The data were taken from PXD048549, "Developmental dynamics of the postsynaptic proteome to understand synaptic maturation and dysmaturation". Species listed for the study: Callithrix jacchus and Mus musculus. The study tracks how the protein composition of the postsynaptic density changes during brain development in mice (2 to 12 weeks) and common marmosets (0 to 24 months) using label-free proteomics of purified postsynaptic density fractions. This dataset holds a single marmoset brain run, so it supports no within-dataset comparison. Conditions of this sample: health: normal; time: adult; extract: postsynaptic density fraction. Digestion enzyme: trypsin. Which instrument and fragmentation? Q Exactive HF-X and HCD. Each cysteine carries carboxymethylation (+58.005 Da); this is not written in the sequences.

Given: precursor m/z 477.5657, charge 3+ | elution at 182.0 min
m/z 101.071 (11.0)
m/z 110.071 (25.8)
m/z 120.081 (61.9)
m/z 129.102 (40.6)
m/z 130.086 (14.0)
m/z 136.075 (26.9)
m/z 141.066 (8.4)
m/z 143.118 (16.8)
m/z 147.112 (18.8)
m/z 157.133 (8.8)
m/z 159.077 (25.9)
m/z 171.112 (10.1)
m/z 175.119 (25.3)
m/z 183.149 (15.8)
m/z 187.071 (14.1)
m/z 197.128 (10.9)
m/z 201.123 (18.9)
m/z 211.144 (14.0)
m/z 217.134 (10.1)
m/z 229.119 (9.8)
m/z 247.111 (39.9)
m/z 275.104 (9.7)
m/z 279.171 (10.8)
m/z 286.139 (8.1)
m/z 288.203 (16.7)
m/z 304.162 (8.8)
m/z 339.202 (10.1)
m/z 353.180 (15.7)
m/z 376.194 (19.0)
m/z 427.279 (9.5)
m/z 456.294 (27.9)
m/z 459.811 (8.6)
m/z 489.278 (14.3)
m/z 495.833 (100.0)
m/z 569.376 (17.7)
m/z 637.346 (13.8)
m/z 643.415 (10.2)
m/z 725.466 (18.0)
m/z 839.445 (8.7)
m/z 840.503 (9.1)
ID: CLVSMTTPHDIR 90%
Modified residues: only the fixed ones; Formula: C59H99N17O20S2; Mass error: +4.1 ppm; Explained intensity: 18%; Backbone bonds with an ion: 5 of 11; Measured neutral mass: 1429.675 Da; Order not shown by the fragments: C1-L2, V3-M5, P8-D10
Peak identities: 247.111 = a2, 110.071 = immonium H, 175.119 = y1, 288.203 = y2, 637.346 = y5, 275.104 = b2, 839.445 = y7